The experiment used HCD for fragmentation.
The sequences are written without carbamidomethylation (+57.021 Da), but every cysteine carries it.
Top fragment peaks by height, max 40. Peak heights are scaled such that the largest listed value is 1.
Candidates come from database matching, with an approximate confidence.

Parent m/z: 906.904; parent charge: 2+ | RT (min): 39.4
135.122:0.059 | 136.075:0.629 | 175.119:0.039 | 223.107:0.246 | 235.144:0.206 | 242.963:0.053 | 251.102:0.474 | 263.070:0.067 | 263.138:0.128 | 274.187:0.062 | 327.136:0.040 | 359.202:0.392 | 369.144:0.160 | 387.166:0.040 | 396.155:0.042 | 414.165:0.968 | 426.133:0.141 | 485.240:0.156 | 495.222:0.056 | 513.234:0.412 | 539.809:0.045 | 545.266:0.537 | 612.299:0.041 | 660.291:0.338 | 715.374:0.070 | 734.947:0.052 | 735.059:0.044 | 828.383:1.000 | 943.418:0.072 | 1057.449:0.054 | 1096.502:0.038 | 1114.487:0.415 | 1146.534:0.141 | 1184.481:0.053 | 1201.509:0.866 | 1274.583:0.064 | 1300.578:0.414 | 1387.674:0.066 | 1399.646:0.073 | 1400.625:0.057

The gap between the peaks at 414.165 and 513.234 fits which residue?
The separation is 99.069, consistent with valine (V) at residue mass 99.068.

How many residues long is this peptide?
It contains 17 residues.

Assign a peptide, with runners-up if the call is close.
* SYYVVSGNDPAN[Deamidated]GEPSR	0.99

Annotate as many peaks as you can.
136.075 = immonium Y | 175.119 = y1 | 223.107 = a2 | 235.144 = int YV-CO | 251.102 = b2 | 263.138 = int YV | 327.136 = int YY | 359.202 = y3 | 396.155 = b3-H2O | 414.165 = b3 | 485.240 = a4 | 495.222 = b4-H2O | 513.234 = b4 | 545.266 = y5 | 612.299 = b5 | 660.291 = y6 | 828.383 = y8 | 943.418 = y9 | 1057.449 = y10 | 1114.487 = y11 | 1184.481 = y12-NH3 | 1201.509 = y12 | 1300.578 = y13 | 1399.646 = y14

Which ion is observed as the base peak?
The m/z 828.383 peak is y8, meaning the last 8 residues (PANGEPSR), charge 1+.

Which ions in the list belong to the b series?
b2, b3, b4 and b5.